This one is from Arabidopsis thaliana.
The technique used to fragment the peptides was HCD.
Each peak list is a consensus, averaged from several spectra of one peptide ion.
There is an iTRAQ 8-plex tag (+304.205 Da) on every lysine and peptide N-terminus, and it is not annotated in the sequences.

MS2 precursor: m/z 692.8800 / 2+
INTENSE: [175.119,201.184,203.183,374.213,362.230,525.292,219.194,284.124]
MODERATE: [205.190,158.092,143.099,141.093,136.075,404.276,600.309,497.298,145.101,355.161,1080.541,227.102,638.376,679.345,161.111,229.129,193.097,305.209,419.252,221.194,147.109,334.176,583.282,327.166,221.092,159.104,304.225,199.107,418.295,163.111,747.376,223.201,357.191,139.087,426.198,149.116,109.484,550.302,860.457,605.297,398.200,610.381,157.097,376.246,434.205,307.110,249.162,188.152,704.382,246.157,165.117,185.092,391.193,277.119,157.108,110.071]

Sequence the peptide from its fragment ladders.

For the precursor at m/z 692.8800 in charge state 2+, the neutral mass is 1383.745 Da.

Here is the y series, read from the C-terminus and starting from water plus a proton (19.018):
y1 175.119: +156.101 = R
y2 246.157: +71.038 = A
y? 374.213: +128.056 = perhaps Q, or A + G (order unknown)
y? 600.309: +226.096 = perhaps E + P (order unknown)
y? 747.376: +147.067 = F
y? 860.457: +113.081 = L/I
Remaining mass between the last y ion and MH+: 524.30 = perhaps G + Y, after taking off the terminal +304.21 (order unknown)

From the N-terminus, the b series, with one proton (1.007) as its origin:
b1 362.230: +361.223 = G with the terminal +304.21
b2 525.292: +163.062 = Y
b3 638.376: +113.084 = L/I

Partial sequence: GYLF[226.096][128.056]AR. Each L may be isoleucine.

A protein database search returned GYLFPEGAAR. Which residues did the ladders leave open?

The gap of 226.096 is PE, calculated 226.095.
The gap of 128.056 is GA, calculated 128.059.
The whole peptide comes to 1383.745 Da, against 1383.745 measured.

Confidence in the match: almost certain, 99%
Fragment assignments:
imm(Y)	136.075
y1-H2O	157.108
y1-NH3	158.092
y1	175.119
y2-NH3	229.129
y2	246.157
PEG internal	284.124
tag ion	305.209
PEGA internal	355.161
y4-NH3	357.191
b1	362.230
y4	374.213
PEGAA internal	426.198
a2	497.298
b2	525.292
y6-NH3	583.282
y6	600.309
a3	610.381
b3	638.376
y7	747.376
y8	860.457